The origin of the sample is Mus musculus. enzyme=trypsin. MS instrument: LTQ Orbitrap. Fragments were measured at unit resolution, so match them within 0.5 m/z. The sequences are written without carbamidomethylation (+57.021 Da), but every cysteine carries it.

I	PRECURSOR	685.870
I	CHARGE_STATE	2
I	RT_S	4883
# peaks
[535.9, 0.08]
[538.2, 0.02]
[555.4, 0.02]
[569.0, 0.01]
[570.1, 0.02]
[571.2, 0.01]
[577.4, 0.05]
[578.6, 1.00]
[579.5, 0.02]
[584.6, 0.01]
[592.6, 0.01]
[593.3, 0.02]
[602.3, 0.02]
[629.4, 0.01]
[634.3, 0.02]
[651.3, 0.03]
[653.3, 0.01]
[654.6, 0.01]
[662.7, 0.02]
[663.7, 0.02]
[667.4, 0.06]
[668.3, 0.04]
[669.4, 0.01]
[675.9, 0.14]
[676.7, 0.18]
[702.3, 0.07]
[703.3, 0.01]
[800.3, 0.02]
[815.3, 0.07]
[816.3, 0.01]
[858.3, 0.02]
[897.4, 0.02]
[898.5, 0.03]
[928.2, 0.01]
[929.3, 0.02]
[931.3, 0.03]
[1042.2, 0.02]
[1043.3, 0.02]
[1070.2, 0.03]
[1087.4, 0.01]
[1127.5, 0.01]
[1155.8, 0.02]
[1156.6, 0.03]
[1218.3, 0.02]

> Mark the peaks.
931.3	y7
1156.6	y9
578.6	y9++
1218.3	b10
1070.2	b9-NH3
676.7	precursor-H2O++

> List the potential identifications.
LTPQMFQQLMK[Label:13C(6)] (99%)

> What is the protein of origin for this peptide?
Eukaryotic translation initiation factor 4 gamma 1 (Eif4g1, Q6NZJ6), residues 775 to 785.